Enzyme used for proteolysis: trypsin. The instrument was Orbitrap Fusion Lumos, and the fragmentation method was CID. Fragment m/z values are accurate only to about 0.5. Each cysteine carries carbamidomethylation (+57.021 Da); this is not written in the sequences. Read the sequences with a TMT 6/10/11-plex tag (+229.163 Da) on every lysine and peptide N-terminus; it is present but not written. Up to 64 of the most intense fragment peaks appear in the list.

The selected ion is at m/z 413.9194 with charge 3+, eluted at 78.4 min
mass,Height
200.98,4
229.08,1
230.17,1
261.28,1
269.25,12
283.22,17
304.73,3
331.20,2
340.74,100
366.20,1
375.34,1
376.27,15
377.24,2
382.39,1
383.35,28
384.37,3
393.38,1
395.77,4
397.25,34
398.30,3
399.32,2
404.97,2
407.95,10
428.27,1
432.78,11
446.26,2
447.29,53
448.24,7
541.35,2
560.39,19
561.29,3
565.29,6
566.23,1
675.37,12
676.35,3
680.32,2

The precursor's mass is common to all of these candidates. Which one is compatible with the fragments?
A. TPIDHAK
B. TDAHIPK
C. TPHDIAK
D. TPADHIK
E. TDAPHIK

C, sequence TPHDIAK. The b and y ions that match come to 7 for A, 5 for B, 12 for C, 4 for D and 4 for E.

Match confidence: 99%
Matched peaks: 283.22 b3^2, 340.74 b4^2, 376.27 y1, 377.24 y1 13C, 397.25 b5^2, 407.95 precursor-H2O^3, 432.78 b6^2, 447.29 y2, 448.24 y2 13C, 560.39 y3, 561.29 y3 13C, 565.29 b3, 566.23 b3 13C, 675.37 y4, 676.35 y4 13C, 680.32 b4